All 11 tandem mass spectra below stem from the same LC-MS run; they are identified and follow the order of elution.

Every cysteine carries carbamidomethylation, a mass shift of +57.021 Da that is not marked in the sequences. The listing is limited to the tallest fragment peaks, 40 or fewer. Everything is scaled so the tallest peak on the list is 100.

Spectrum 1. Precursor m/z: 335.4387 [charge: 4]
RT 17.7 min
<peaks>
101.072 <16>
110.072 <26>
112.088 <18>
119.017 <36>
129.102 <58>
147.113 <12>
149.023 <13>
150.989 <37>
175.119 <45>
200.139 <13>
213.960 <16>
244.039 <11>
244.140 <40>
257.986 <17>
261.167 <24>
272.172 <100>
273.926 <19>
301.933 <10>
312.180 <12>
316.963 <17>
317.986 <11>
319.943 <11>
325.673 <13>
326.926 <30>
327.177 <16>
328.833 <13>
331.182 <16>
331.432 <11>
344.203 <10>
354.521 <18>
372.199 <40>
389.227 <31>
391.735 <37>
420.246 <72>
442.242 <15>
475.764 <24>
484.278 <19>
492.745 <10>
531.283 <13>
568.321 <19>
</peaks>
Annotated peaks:
175.119: y1
272.172: y2
391.735: y6++
420.246: y7++
484.278: y8++
244.140: b2
372.199: b3
475.764: y8-NH3++
344.203: a3
331.182: precursor-NH3++++
101.072: imm. Q
112.088: imm. R-NH3
331.432: precursor-NH3++++ M+1
Candidates: {"RSQQGPRKEPR": 0.99}
Modifications: none | Bonds covered: 6 of 10 | Protein match: Eukaryotic translation initiation factor 4 gamma 1 (EIF4G1, Q04637) | Organism: Homo sapiens | Precursor neutral mass: 1337.726 Da

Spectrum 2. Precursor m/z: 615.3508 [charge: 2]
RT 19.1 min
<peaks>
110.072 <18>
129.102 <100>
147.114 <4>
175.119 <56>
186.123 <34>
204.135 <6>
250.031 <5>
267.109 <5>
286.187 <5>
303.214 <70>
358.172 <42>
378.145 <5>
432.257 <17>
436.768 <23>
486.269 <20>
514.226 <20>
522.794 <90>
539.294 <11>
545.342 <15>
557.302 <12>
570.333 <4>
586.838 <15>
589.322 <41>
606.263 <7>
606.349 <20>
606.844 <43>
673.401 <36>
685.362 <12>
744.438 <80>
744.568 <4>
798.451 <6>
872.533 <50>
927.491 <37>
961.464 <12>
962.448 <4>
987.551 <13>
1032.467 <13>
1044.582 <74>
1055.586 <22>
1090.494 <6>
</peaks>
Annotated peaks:
175.119: y1
303.214: y2
432.257: y3
545.342: y4
673.401: y5
744.438: y6
872.533: y7
436.768: y7++
987.551: y8
1044.582: y9
522.794: y9++
586.838: y10++
186.123: b2
358.172: b4
486.269: b5
557.302: b6
685.362: b7
798.451: b8
927.491: b9
1055.586: b10
286.187: y2-NH3
539.294: b6-H2O
606.349: precursor-H2O++
606.844: precursor-NH3++
Candidates: {"GKGDKAQIEKR": 0.99}
Modifications: none | Bonds covered: 10 of 10 | Protein match: 60 kDa heat shock protein, mitochondrial (HSPD1, P10809) | Organism: Homo sapiens | Precursor neutral mass: 1228.687 Da

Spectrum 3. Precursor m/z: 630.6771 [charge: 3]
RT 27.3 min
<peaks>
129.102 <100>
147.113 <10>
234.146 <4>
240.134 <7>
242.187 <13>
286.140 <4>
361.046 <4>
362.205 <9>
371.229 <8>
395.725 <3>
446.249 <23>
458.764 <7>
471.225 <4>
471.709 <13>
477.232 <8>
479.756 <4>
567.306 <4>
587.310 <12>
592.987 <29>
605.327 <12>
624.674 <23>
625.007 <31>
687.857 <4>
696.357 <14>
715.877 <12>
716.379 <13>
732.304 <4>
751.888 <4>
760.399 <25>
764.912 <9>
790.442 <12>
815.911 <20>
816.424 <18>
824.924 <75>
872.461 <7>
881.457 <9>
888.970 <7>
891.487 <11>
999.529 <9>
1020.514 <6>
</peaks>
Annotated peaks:
147.113: y1
234.146: y2
362.205: y3
477.232: y4
605.327: y5
790.442: y7
395.725: y7++
891.487: y8
446.249: y8++
567.306: y10++
696.357: y12++
760.399: y13++
824.924: y14++
888.970: y15++
592.987: y15+++
242.187: b2
371.229: b3
999.529: b8
764.912: b13++
872.461: b15++
129.102: y1-H2O
587.310: y5-H2O
751.888: y13-NH3++
815.911: y14-H2O++
624.674: precursor-H2O+++
625.007: precursor-NH3+++
Candidates: {"LKEKEELETGKKDQSK": 0.99}
Modifications: none | Bonds covered: 12 of 15 | Protein match: Eukaryotic translation initiation factor 5B (EIF5B, O60841) | Organism: Homo sapiens | Precursor neutral mass: 1889.009 Da

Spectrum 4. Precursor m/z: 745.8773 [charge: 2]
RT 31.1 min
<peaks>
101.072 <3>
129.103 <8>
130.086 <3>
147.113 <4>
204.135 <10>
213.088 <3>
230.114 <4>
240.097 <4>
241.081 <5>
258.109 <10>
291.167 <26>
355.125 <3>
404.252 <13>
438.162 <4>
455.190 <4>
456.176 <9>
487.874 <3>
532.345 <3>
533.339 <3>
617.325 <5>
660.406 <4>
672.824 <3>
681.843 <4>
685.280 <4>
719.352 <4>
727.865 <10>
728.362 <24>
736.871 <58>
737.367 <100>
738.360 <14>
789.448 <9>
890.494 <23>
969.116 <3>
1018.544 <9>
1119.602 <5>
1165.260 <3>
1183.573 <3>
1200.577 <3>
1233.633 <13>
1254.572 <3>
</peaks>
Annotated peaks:
147.113: y1
204.135: y2
291.167: y3
404.252: y4
532.345: y5
660.406: y6
789.448: y7
890.494: y8
1018.544: y9
1119.602: y10
1233.633: y11
617.325: y11++
681.843: y12++
258.109: b2
1200.577: b10
672.824: b12++
129.103: y1-H2O
130.086: y1-NH3
240.097: b2-H2O
241.081: b2-NH3
355.125: b3-NH3
455.190: b4-H2O
456.176: b4-NH3
685.280: b6-NH3
1183.573: b10-NH3
101.072: a1
230.114: a2
736.871: precursor-H2O++
737.367: precursor-NH3++
Candidates: {"QENTQTEQKLSGK": 0.99}
Modifications: none | Bonds covered: 12 of 12 | Protein match: Kinesin-1 heavy chain (KIF5B, P33176) | Organism: Homo sapiens | Precursor neutral mass: 1489.740 Da

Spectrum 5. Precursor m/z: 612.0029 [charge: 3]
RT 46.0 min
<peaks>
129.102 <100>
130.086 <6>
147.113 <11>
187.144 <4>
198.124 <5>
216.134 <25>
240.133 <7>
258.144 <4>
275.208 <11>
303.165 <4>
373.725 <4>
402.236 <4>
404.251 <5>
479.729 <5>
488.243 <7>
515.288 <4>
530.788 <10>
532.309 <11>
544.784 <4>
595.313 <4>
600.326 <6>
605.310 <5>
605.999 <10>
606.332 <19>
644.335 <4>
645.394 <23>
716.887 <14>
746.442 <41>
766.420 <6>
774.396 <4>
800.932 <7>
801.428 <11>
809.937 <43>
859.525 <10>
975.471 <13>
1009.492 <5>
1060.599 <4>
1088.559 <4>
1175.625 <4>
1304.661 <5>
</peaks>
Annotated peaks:
147.113: y1
275.208: y2
404.251: y3
532.309: y4
645.394: y5
746.442: y6
373.725: y6++
859.525: y7
1060.599: y9
1175.625: y10
1304.661: y11
716.887: y12++
766.420: y13++
809.937: y14++
216.134: b2
303.165: b3
402.236: b4
774.396: b7
975.471: b9
488.243: b9++
1088.559: b10
544.784: b10++
595.313: b11++
129.102: y1-H2O
130.086: y1-NH3
515.288: y4-NH3
258.144: y4-NH3++
800.932: y14-H2O++
801.428: y14-NH3++
198.124: b2-H2O
479.729: b9-NH3++
605.999: precursor-H2O+++
606.332: precursor-NH3+++
Candidates: {"SKSVKEDSNLTLQEKK": 0.99}
Modifications: none | Bonds covered: 13 of 15 | Protein match: Ras GTPase-activating-like protein IQGAP1 (IQGAP1, P46940) | Organism: Homo sapiens | Precursor neutral mass: 1832.987 Da

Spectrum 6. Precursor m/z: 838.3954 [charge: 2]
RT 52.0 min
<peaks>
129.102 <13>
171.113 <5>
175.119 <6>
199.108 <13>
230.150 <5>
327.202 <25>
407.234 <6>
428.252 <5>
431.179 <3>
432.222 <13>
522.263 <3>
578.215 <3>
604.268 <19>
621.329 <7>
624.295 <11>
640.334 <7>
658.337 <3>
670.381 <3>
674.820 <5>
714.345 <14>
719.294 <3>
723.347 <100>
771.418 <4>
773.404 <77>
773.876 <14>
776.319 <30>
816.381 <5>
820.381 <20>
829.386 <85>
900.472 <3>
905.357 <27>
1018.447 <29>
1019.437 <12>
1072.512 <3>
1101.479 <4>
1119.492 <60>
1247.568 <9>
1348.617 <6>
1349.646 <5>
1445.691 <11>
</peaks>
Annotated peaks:
175.119: y1
432.222: y3
604.268: y5
719.294: y6
776.319: y7
905.357: y8
1018.447: y9
1119.492: y10
1247.568: y11
624.295: y11++
1348.617: y12
674.820: y12++
1445.691: y13
723.347: y13++
773.876: y14++
658.337: b6
771.418: b7
900.472: b8
1072.512: b10
1101.479: y10-H2O
714.345: y13-H2O++
640.334: b6-H2O
829.386: precursor-H2O++
171.113: internal-TP-CO
199.108: internal-TP
230.150: internal-TK
327.202: internal-PTK
428.252: internal-TPTK
670.381: internal-PTKTLE
Candidates: {"ETPTKTLEGDGDQER": 0.99}
Modifications: none | Bonds covered: 12 of 14 | Protein match: Protein AHNAK2 (AHNAK2, Q8IVF2) | Organism: Homo sapiens | Precursor neutral mass: 1674.776 Da

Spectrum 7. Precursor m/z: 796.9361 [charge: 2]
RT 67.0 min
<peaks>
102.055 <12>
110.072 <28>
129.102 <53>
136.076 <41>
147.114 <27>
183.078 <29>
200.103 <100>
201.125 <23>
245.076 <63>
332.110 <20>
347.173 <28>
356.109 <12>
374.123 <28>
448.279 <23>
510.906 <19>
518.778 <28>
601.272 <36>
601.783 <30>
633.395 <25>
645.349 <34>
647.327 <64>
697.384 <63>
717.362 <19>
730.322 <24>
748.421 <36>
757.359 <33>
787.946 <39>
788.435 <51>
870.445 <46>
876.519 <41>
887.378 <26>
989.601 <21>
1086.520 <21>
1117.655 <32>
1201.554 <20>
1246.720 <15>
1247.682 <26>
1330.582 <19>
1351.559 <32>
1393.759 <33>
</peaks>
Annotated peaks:
147.114: y1
448.279: y4
633.395: y6
748.421: y7
876.519: y8
989.601: y9
1117.655: y10
1246.720: y11
1393.759: y12
697.384: y12++
200.103: b2
347.173: b3
717.362: b6
129.102: y1-H2O
183.078: b2-NH3
788.435: precursor-NH3++
201.125: internal-TV
102.055: imm. E
Candidates: {"AQFEQLKDGKTTVK": 0.99}
Modifications: none | Bonds covered: 9 of 13 | Protein match: Plectin (PLEC, Q15149) | Organism: Homo sapiens | Precursor neutral mass: 1591.858 Da

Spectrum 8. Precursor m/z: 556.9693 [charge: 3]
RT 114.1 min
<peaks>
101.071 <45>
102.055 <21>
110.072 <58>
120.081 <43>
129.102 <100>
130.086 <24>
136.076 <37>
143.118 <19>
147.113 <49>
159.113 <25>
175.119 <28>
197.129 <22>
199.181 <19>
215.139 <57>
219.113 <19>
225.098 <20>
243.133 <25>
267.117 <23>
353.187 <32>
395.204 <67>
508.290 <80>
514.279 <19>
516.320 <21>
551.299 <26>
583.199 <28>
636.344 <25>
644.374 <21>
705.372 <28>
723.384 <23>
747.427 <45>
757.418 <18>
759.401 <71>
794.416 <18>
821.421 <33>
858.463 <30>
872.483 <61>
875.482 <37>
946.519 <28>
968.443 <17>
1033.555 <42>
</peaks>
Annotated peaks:
147.113: y1
747.427: y6
875.482: y7
946.519: y8
1033.555: y9
225.098: b2
395.204: b4
508.290: b5
636.344: b6
723.384: b7
794.416: b8
129.102: y1-H2O
130.086: y1-NH3
858.463: y7-NH3
757.418: y14-H2O++
705.372: b7-H2O
353.187: b7-H2O++
551.299: precursor-NH3+++
197.129: internal-LT-H2O
215.139: internal-LT
243.133: internal-EL
101.071: imm. Q
102.055: imm. E
110.072: imm. H
Candidates: {"HSGLLQSAQEELTKK": 0.99}
Modifications: none | Bonds covered: 8 of 14 | Protein match: Kinesin-like protein KIF15 (KIF15, Q9NS87) | Organism: Homo sapiens | Precursor neutral mass: 1667.886 Da

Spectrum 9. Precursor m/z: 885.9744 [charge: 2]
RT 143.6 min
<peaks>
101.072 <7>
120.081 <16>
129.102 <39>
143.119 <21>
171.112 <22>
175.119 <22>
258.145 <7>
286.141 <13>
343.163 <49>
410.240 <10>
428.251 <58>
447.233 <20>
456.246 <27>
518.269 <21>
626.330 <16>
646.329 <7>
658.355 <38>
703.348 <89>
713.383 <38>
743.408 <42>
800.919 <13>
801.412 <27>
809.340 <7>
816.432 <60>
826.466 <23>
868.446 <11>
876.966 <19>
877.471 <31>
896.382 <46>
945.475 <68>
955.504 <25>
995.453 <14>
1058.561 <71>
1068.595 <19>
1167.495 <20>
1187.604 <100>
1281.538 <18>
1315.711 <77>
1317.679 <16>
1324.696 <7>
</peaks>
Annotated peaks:
175.119: y1
447.233: y4
518.269: y5
646.329: y6
703.348: y7
816.432: y8
945.475: y9
1058.561: y10
1187.604: y11
1315.711: y12
658.355: y12++
743.408: y14++
800.919: y15++
171.112: b2
286.141: b3
343.163: b4
456.246: b5
713.383: b7
826.466: b8
955.504: b9
1068.595: b10
1324.696: b13
143.119: a2
258.145: a3
428.251: a5
876.966: precursor-H2O++
101.072: imm. Q
877.471: precursor-H2O++ M+1
Candidates: {"GLDGIKELEIGQAGSQR": 0.99}
Modifications: none | Bonds covered: 13 of 16 | Protein match: Condensin complex subunit 1 (NCAPD2, Q15021) | Organism: Homo sapiens | Precursor neutral mass: 1769.934 Da
Likely co-fragmented peptide: FQGASNLTLSETQNGDVSEETMGSR/3 at m/z 886.74, with y8 896.382, y9 995.453, y11 1167.495, y12 1281.538

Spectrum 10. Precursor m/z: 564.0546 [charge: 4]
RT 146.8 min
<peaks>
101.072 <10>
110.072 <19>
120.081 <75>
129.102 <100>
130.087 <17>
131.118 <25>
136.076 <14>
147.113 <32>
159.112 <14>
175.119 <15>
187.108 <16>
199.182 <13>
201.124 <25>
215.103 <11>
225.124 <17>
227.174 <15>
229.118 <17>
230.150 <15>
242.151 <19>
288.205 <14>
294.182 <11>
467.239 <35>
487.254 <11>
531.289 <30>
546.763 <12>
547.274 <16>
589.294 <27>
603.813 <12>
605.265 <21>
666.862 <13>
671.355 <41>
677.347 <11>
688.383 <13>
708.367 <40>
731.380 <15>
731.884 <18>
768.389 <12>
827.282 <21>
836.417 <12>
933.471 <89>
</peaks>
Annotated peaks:
147.113: y1
294.182: y2
836.417: y7
933.471: y8
467.239: y8++
531.289: y9++
666.862: y12++
731.380: y13++
671.355: y18+++
242.151: b2
129.102: y1-H2O
130.087: y1-NH3
225.124: b2-NH3
159.112: internal-SV-CO
187.108: internal-SV
230.150: internal-TK
101.072: imm. Q
110.072: imm. H
120.081: imm. F
731.884: y13++ M+1
Candidates: {"IQSVNHIEGLTKPGEENLFK": 0.90}
Modifications: none | Bonds covered: 8 of 19 | Protein match: Meiosis-specific coiled-coil domain-containing protein MEIOC (MEIOC, A2RUB1) | Organism: Homo sapiens | Precursor neutral mass: 2252.189 Da

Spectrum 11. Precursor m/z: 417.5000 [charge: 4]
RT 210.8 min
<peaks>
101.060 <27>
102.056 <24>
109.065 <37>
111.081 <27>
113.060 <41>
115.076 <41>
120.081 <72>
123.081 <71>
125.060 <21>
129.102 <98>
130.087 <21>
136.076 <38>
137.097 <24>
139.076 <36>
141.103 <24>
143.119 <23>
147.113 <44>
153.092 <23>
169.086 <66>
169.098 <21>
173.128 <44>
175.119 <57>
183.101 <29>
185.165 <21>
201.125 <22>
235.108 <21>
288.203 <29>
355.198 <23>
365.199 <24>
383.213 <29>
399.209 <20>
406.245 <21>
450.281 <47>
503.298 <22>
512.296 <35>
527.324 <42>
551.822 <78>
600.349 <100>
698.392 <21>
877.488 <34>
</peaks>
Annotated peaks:
175.119: y1
450.281: y3
877.488: y7
503.298: y8++
551.822: y9++
600.349: y10++
169.098: b2
355.198: b4
141.103: a2
102.056: imm. E
120.081: imm. F
Candidates: {"PAVSLPPKENALFKR": 0.90}
Modifications: none | Bonds covered: 8 of 14 | Protein match: N-alpha-acetyltransferase 15, NatA auxiliary subunit (NAA15, Q9BXJ9) | Organism: Homo sapiens | Precursor neutral mass: 1665.971 Da

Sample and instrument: Species: Homo sapiens. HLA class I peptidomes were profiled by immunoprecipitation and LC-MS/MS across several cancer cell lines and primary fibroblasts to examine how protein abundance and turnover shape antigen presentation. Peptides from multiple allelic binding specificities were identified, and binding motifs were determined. Sample details: strain: HCC1143; material: cells; extract: HLA class I bound peptides (immunoprecipitation); method: Q Exactive. Note that fragmentation was by HCD.